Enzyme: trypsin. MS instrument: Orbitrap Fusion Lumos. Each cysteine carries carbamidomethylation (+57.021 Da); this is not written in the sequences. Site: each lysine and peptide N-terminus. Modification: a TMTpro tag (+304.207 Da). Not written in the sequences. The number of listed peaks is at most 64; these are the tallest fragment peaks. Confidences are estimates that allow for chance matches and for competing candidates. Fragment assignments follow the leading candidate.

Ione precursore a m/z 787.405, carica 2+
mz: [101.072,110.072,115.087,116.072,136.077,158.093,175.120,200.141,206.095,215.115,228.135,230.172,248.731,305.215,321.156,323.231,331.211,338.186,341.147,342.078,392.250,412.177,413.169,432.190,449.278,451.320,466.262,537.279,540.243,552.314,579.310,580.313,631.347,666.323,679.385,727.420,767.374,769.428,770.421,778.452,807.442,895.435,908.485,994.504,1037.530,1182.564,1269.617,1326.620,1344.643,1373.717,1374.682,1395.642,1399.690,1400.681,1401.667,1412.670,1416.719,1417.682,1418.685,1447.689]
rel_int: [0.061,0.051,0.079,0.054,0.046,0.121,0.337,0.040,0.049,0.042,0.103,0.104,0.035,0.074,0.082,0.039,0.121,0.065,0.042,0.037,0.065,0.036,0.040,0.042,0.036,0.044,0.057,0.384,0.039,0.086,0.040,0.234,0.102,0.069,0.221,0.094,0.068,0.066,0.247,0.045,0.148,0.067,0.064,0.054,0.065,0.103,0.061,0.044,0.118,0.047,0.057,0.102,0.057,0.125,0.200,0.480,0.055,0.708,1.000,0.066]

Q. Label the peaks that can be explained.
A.
175.120 → y1
338.186 → y2
537.279 → y4
666.323 → y5
767.374 → y6
895.435 → y7
994.504 → y8
1182.564 → y10
392.250 → b1
449.278 → b2
580.313 → b3
679.385 → b4
807.442 → b5
908.485 → b6
1037.530 → b7
1399.690 → b10
158.093 → y1-NH3
321.156 → y2-NH3
552.314 → a3
101.072 → imm Q
136.077 → imm Y
305.215 → intact tag

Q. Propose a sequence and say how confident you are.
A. SGMVQTEAQYR [almost certain, 99%]

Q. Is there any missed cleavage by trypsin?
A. No site was missed.

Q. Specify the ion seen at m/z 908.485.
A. m/z: 908.485 | Ion: b6 | Description: the first 6 residues (SGMVQT), charge 1+

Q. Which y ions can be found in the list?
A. y1, y2, y4, y5, y6, y7, y8 and y10.